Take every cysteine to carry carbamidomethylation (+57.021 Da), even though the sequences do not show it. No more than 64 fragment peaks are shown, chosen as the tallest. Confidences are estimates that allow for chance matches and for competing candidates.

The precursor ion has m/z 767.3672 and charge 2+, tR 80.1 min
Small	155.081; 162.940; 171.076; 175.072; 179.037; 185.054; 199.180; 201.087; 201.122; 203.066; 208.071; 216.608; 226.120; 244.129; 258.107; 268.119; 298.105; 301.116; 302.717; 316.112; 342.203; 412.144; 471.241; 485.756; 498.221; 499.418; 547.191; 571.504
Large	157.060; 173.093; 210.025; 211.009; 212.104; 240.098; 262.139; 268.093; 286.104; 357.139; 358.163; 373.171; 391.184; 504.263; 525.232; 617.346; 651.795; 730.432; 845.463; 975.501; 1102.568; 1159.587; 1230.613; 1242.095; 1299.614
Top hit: DSTAGGAEDLLLEDK
Reliability: confident
Competing matches: none
Modifications: none
Monoisotopic mass: 1532.7206 Da
Mass error: -0.5 ppm
Backbone bonds with an ion: 10 of 14
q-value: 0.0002
Measured neutral mass: 1532.720 Da
Identified fragments: b3-H2O at 286.104 | y4 at 504.263 | y3-H2O at 373.171 | y11 at 1159.587 | y2 at 262.139 | y10 at 1102.568 | y5 at 617.346 | y12 at 1230.613 | y3 at 391.184 | y7 at 845.463 | y6 at 730.432 | b4-H2O at 357.139 | EDL internal at 358.163 | GAE-H2O internal at 240.098 | TA internal at 173.093 | DLL internal at 342.203 | AED internal at 316.112 | a2 at 175.072 | EDLL internal at 471.241 | TA-H2O internal at 155.081 | AED-H2O internal at 298.105 | y2-H2O at 244.129 | b2 at 203.066 | AE internal at 201.087 | GAE internal at 258.107 | b2-H2O at 185.054

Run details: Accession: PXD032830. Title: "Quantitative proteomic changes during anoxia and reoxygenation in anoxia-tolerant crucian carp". Sample conditions: organism: Carassius carassius. enzyme=trypsin. Which instrument? Q Exactive.